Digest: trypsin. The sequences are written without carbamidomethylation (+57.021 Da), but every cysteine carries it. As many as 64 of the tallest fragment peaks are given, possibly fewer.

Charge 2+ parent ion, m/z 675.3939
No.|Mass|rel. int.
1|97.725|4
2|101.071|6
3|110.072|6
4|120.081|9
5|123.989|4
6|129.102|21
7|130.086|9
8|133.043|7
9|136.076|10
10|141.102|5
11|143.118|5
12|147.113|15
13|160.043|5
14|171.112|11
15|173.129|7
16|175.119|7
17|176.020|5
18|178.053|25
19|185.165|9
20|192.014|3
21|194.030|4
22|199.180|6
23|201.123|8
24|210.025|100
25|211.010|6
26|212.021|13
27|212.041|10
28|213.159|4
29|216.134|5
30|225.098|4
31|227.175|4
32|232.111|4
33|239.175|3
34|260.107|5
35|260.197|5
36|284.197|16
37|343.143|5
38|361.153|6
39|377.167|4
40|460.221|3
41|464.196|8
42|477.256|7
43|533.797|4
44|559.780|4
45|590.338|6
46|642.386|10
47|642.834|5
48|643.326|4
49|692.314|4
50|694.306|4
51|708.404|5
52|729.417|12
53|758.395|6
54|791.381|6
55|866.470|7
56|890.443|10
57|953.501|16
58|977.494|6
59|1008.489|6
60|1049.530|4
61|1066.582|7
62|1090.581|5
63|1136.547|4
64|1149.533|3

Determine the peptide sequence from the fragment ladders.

The precursor appears at m/z 675.3939 with charge 2+; its neutral mass is 1348.773 Da.

From the C-terminus, the y series, with water plus one proton (19.018) as its origin:
y1 147.113: +128.095 = K
y2 260.197: +113.084 = L/I
y 642.386: +382.189 = a gap of unknown composition
y 729.417: +87.031 = S
y 866.470: +137.053 = H
y 953.501: +87.031 = S
y 1066.582: +113.081 = L/I
Last y ion to MH+: 283.20 = a gap of unknown composition

The b series goes from the N-terminus, and its starting value is a proton (1.007):
b2 171.112: +170.105 = a gap (could be A + V, or G + L/I, in either order)
b3 284.197: +113.085 = L/I
b 708.404: +424.207 = a gap of unknown composition
b 977.494: +269.090 = a gap of unknown composition
b 1090.581: +113.087 = L/I
Delta (MH+ - H2O - last b): 241.19 = a gap (could be K + L/I, in either order)

That gives [170.105 Da]LLSHS[269.090 Da]LLK; these steps do not settle the rest. Each L may be isoleucine.

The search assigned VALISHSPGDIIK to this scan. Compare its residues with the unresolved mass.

VA weighs 170.106, for the gap of 170.105.
PGD weighs 269.101, for the gap of 269.090.
Peptide mass: 1348.771 Da (calculated).

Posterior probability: 0.99
Ion assignments: y1 +K 147.113 | y2 +I 260.197 | y6 642.386 | y7 +S 729.417 | y8 +H 866.470 | y9 +S 953.501 | y9^2+ 477.256 | y10 +I 1066.582 | y10^2+ 533.797 | y11^2+ +L 590.338 | b2 +VA 171.112 | b3 +L 284.197 | b7 708.404 | b10 +PGD 977.494 | b11 +I 1090.581 | y1-H2O 129.102 | y1-NH3 130.086 | a2 143.118 | H immonium 110.072